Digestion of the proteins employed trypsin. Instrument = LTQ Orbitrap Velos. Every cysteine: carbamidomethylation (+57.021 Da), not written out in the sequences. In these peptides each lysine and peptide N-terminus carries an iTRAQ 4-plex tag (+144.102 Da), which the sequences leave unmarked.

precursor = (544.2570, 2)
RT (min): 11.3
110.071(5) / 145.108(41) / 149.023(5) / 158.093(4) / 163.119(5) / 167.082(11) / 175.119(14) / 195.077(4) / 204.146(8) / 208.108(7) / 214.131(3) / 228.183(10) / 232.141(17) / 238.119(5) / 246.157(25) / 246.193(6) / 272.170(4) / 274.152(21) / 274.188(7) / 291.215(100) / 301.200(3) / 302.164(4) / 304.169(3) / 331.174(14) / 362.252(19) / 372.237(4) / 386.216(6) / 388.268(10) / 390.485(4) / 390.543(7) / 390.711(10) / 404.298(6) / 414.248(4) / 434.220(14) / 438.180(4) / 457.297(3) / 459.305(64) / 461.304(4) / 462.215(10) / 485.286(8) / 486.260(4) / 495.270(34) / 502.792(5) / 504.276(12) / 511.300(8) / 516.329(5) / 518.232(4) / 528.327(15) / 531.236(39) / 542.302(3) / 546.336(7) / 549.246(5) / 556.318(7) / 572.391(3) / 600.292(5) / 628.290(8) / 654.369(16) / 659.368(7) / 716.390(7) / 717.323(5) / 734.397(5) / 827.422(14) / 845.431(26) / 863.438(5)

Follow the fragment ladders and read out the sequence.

The uncharged mass of the precursor at m/z 544.2570 (2+) is 1086.499 Da.

y fragments, read from the C-terminus, starting with one water and one proton (19.018):
y1 291.215: +272.197 = K(+144.10)
y2 362.252: +71.037 = A
y3 459.305: +97.053 = P
Delta mass, final y ion to intact peptide (MH+): 628.20 = unidentified residues

b series, read from the N-terminus, starting from a proton (1.007):
b1 274.152: +273.145 = E with the terminal +144.10
b2 331.174: +57.022 = G
b3 462.215: +131.041 = M

From b 462.215, y 459.305 and the neutral mass: 166.99 = S(+79.97)

Sequence matched: EGMS[Phospho]PAK (theoretical mass 1086.502 Da).

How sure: almost certain, 99%
Peaks accounted for:
ion	m/z
y1+	291.215
y2+	362.252
y3+	459.305
b1+	274.152
b2+	331.174
b3+	462.215
y1-NH3+	274.188
y4-H3PO4+	528.327
y5-H3PO4+	659.368
y6-H3PO4+	716.390
b4-H3PO4+	531.236
b5-H3PO4+	628.290
a1+	246.157
a3+	434.220
precursor-H3PO4++	495.270
intact tag	145.108